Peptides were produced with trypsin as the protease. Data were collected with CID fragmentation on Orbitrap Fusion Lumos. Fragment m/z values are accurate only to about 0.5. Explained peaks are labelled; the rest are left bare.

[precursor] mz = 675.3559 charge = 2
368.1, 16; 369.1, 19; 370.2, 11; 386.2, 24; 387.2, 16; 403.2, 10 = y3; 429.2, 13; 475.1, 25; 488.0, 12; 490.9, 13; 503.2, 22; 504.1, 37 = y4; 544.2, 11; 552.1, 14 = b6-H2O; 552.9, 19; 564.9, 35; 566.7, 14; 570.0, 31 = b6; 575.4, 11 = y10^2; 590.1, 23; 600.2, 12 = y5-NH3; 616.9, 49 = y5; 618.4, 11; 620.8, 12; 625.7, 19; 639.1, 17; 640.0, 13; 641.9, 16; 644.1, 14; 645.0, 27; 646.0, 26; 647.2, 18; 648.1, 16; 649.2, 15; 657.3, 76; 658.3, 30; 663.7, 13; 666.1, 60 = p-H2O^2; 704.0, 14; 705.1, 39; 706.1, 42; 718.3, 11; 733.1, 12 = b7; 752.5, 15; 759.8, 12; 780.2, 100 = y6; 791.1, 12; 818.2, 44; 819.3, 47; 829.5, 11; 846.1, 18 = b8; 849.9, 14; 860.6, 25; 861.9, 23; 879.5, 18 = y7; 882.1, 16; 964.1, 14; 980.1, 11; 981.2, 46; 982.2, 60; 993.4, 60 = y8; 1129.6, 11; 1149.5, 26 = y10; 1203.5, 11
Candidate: AEGVNVYLTIDR
Confidence: 0.99
PTMs: none
Chemical formula: C59H96N16O20
Calculated monoisotopic mass: 1348.6987 Da
Backbone bonds with an ion: 7 of 11
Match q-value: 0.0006
Stretches of unproven order: A1-E2, G3-V4, I10-R12